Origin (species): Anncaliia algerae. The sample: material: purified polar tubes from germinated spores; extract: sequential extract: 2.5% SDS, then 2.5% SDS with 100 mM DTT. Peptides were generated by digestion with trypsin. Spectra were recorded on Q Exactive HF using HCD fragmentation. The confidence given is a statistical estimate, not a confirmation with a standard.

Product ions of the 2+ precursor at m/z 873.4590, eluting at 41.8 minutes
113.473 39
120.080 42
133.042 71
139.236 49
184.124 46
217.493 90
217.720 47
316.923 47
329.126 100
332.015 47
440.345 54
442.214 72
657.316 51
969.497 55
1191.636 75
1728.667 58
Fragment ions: b3 at 329.126, y11 at 1191.636, b4 at 442.214, imm(C(cam)) at 133.042, imm(F) at 120.080
Best match: APC[Carbamidomethyl]IIFLDEIDAIGAK
Confidence: 60%
Neutral mass: 1744.903 Da